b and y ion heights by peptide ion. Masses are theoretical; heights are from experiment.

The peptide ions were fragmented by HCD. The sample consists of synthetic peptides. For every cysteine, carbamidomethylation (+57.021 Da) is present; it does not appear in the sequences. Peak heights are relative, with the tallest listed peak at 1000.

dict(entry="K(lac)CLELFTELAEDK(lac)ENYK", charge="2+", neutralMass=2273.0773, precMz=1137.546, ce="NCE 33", Mz=[147.113, 310.176, 424.219, 553.262, 753.378, 868.405, 997.447, 1068.484, 1181.568, 1310.611, 1411.659, 1558.727, 1671.811, 1800.854], y=[157, 198, 482, 313, 687, 574, 555, 767, 586, 353, 1000, 804, 390, 151], annotation=["y1", "y2", "y3", "y4", "y5", "y6", "y7", "y8", "y9", "y10", "y11", "y12", "y13", "y14"])

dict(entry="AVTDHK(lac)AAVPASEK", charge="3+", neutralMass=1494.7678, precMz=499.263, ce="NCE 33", Mz=[147.113, 171.113, 272.160, 387.187, 398.203, 434.225, 524.246, 531.783, 567.301, 663.338, 675.338, 724.362, 795.400, 965.505, 1062.558], y=[1000, 83, 330, 93, 161, 439, 221, 65, 23, 104, 19, 64, 58, 143, 31], annotation=["y1", "b2", "b3", "b4", "b7²⁺", "y4", "b5", "b10²⁺", "b11²⁺", "y12²⁺", "b13²⁺", "b6", "b7", "b9", "b10"])

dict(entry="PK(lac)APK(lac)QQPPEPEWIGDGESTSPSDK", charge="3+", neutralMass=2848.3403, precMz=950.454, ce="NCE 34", Mz=[147.113, 262.140, 267.132, 298.176, 333.695, 349.172, 369.213, 446.225, 461.753, 533.257, 634.304, 666.382, 721.336, 794.441, 867.379, 907.400, 922.499, 964.431, 1000.492, 1065.013, 1079.449, 1192.533, 1192.548, 1245.647, 1378.612, 1471.743, 1604.708], y=[220, 120, 78, 474, 98, 111, 710, 750, 121, 281, 101, 312, 183, 384, 101, 376, 923, 649, 1000, 189, 968, 310, 310, 211, 161, 135, 449], annotation=["y1", "y2", "y5²⁺", "b2", "b5²⁺", "y3", "b3", "y4", "b7²⁺", "y5", "y6", "b5", "y7", "b6", "y16²⁺", "y9", "b7", "y18²⁺", "b17²⁺", "b18²⁺", "y11", "y12", "y21²⁺", "b10", "y13", "b12", "y15"])

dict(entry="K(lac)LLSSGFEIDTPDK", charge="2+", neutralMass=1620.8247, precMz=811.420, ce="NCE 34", Mz=[147.113, 262.140, 314.207, 359.193, 427.292, 460.240, 514.324, 575.267, 688.351, 817.394, 964.462, 1021.484, 1108.516, 1195.548, 1308.632, 1421.716], y=[202, 46, 859, 539, 478, 432, 54, 276, 216, 147, 74, 328, 430, 719, 1000, 140], annotation=["y1", "y2", "b2", "y3", "b3", "y4", "b4", "y5", "y6", "y7", "y8", "y9", "y10", "y11", "y12", "y13"])

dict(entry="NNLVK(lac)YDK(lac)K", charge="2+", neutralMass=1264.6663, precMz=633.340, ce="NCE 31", Mz=[147.113, 229.093, 342.177, 347.229, 441.246, 462.256, 462.755, 625.319, 825.435, 924.504, 1037.588, 1151.631], y=[365, 1000, 543, 438, 89, 191, 49, 474, 595, 543, 185, 19], annotation=["y1", "b2", "b3", "y2", "b4", "y3", "y6²⁺", "y4", "y5", "y6", "y7", "y8"])

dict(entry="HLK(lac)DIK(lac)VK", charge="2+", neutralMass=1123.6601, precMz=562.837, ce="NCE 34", Mz=[147.113, 246.181, 251.150, 446.297, 451.266, 559.381, 566.293, 674.408, 679.377, 874.524, 879.493, 987.608], y=[1000, 200, 521, 122, 337, 228, 142, 92, 185, 451, 304, 166], annotation=["y1", "y2", "b2", "y3", "b3", "y4", "b4", "y5", "b5", "y6", "b6", "y7"])

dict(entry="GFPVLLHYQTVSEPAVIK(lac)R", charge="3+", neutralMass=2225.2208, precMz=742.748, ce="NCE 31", Mz=[175.119, 205.097, 302.150, 375.235, 378.242, 488.319, 514.302, 528.287, 578.811, 587.388, 628.345, 658.425, 671.861, 755.477, 800.428, 820.428, 884.520, 927.509, 971.552, 1011.573, 1055.567, 1070.620, 1171.668, 1255.683, 1299.727, 1462.790], y=[373, 83, 131, 307, 524, 85, 29, 70, 6, 164, 17, 161, 33, 1000, 20, 53, 99, 109, 360, 94, 5, 50, 78, 55, 139, 28], annotation=["y1", "b2", "b3", "y2", "y6²⁺", "y3", "b5", "b9²⁺", "b10²⁺", "y4", "b11²⁺", "y5", "b12²⁺", "y6", "y13²⁺", "b15²⁺", "y7", "b8", "y8", "y17²⁺", "b9", "y9", "y10", "b11", "y11", "y12"])

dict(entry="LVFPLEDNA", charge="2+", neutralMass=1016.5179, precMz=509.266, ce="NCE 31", Mz=[204.098, 213.160, 319.125, 360.228, 448.167, 457.281, 570.365, 658.304, 699.408, 805.373, 814.435, 928.477], y=[159, 1000, 21, 101, 5, 179, 46, 216, 81, 131, 4, 6], annotation=["y2", "b2", "y3", "b3", "y4", "b4", "b5", "y6", "b6", "y7", "b7", "b8"])

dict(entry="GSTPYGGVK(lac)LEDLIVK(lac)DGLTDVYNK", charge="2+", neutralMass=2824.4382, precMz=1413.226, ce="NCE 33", Mz=[145.061, 147.113, 261.156, 424.219, 523.287, 620.267, 638.314, 719.336, 739.362, 852.446, 909.468, 919.452, 1024.495, 1032.536, 1161.579, 1224.611, 1276.606, 1290.676, 1323.679, 1436.763, 1549.847, 1664.874, 1793.917, 1907.001], y=[31, 166, 481, 674, 447, 54, 359, 108, 496, 149, 1000, 158, 718, 146, 69, 938, 69, 116, 805, 325, 172, 117, 221, 233], annotation=["b2", "y1", "y2", "y3", "y4", "b7", "y5", "b8", "y6", "y7", "y8", "b9", "y9", "b10", "b11", "y10", "b12", "y22²⁺", "y11", "y12", "y13", "y14", "y15", "y16"])

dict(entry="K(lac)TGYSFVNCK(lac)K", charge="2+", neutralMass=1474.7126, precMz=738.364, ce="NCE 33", Mz=[147.113, 302.171, 347.229, 359.193, 507.260, 522.256, 1174.556], y=[428, 1000, 550, 816, 74, 112, 346], annotation=["y1", "b2", "y2", "b3", "y3", "b4", "y9"])